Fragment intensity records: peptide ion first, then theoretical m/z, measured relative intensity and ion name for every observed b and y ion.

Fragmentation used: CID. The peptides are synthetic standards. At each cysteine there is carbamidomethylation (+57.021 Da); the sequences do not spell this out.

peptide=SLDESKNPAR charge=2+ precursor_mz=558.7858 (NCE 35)
458.73,100% [y8^2+] 457.25,99% [y4] 672.38,80% [y6] 343.21,74% [y3] 916.45,63% [y8]
515.27,43% [y9^2+] 585.35,42% [y5] 801.42,37% [y7] 774.36,32% [b7] 401.21,29% [y7^2+]
532.22,25% [b5] 445.19,23% [b4] 316.15,22% [b3] 201.12,19% [b2] 175.12,15% [y1]
660.32,15% [b6] 942.45,14% [b9] 336.69,14% [y6^2+] 436.21,11% [b8^2+] 871.42,6% [b8]
246.16,5% [y2] 293.18,4% [y5^2+] 1029.53,1% [y9]

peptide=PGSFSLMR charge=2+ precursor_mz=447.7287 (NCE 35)
797.40,100% [y7] 740.38,96% [y6] 506.28,74% [y4] 419.24,56% [y3] 653.34,47% [y5]
155.08,33% [b2] 242.11,26% [b3] 306.16,24% [y2] 389.18,20% [b4] 175.12,11% [y1]
476.21,8% [b5] 589.30,7% [b6] 720.34,5% [b7] 399.20,2% [y7^2+] 327.18,1% [y5^2+]

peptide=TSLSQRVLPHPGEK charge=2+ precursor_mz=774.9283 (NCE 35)
1119.63,100% [b10] 430.23,68% [y4] 885.52,48% [b8] 701.88,41% [b13^2+] 664.34,31% [y6]
673.36,8% [b6] 560.32,8% [b10^2+] 637.35,7% [b12^2+] 302.17,7% [b3] 333.18,4% [y3]
982.57,4% [b9] 876.49,3% [y8] 680.89,3% [y12^2+] 624.35,3% [y11^2+] 567.29,3% [y5]
724.40,3% [y13^2+] 1032.59,2% [y9] 1247.69,2% [y11] 608.84,2% [b11^2+] 517.26,1% [b5]
1402.74,1% [b13] 1160.65,1% [y10] 276.16,1% [y2] 1273.70,1% [b12] 491.79,1% [b9^2+]
389.20,1% [b4] 389.22,1% [y7^2+] 443.26,1% [b8^2+] 1216.68,1% [b11] 438.75,1% [y8^2+]
1360.77,1% [y12]

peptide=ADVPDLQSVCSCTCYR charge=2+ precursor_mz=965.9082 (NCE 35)
823.34,100% [y13^2+] 1006.35,44% [y7] 1192.45,37% [y9] 872.88,19% [y14^2+] 1320.51,17% [y10]
846.32,13% [y6] 925.46,12% [b9] 1105.42,11% [y8] 1433.60,7% [y11] 1433.60,7% [b13]
739.36,6% [b7] 759.29,6% [y5] 599.26,5% [y4] 1085.49,4% [b10] 498.21,4% [y3]
498.22,4% [b5] 826.39,4% [b8] 1645.68,4% [y13] 611.30,3% [b6] 1756.70,3% [b15]
1332.56,2% [b12] 1548.62,2% [y12] 1172.53,2% [b11] 1593.63,1% [b14] 338.18,1% [y2]
717.30,1% [y11^2+] 930.39,1% [y15^2+] 553.21,1% [y8^2+] 383.19,1% [b4] 774.82,1% [y12^2+]
660.76,1% [y10^2+] 596.73,1% [y9^2+] 286.14,1% [b3] 1744.75,1% [y14]